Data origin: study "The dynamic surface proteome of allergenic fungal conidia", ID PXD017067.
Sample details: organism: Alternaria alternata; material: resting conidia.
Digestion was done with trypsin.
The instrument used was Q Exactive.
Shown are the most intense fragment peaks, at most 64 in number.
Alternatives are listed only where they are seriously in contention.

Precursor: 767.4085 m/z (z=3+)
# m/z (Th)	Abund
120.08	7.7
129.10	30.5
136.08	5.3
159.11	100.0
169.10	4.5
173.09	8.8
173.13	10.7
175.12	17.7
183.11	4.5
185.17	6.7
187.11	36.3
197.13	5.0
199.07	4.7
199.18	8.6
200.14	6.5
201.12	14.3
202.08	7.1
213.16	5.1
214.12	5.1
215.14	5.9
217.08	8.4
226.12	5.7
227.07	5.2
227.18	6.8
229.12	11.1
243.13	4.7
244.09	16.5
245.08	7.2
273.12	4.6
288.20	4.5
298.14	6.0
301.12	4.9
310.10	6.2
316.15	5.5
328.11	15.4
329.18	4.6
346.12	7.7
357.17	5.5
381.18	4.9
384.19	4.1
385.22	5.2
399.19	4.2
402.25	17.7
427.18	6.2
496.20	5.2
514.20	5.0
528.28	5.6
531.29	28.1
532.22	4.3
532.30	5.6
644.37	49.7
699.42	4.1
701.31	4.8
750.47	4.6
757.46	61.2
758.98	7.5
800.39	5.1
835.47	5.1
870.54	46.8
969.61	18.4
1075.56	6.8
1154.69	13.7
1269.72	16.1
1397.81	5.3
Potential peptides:
  SVEDTVNSAKDGQVILLENLR (very strong)
Modified residues: none
Formula: C97H166N28O36
Theoretical neutral mass: 2299.2020 Da
Share of listed intensity explained: 80%
Source protein: Phosphoglycerate kinase (AA0117_g309, A0A177DQW9)
Position in protein: 103-123
Stretches of unproven order: S1-V2, D4-T5, N7-A9, G12-Q13
Fragment matches:
ion	m/z
a2	159.11
b2-H2O	169.10
int. TV-CO	173.13
y1	175.12
int. TV-H2O	183.11
int. VI-CO	185.17
b2	187.11
int. DT-H2O	199.07
int. IL-CO	199.18
int. AK	200.14
int. TV	201.12
int. NS	202.08
int. VI	213.16
int. VN	214.12
int. LE-CO	215.14
int. DT	217.08
int. ED-H2O	227.07
int. IL	227.18
int. VE	229.12
int. LE	243.13
int. EN	244.09
int. ED	245.08
int. NSA	273.12
y2	288.20
b3-H2O	298.14
int. DGQ	301.12
b3	316.15
int. EDT-H2O	328.11
int. EDT	346.12
y3-NH3	385.22
y3	402.25
y4	531.29
b5	532.22
y5	644.37
y6	757.46
y15++	835.47
y7	870.54
y8	969.61
y10	1154.69
y11	1269.72
y12	1397.81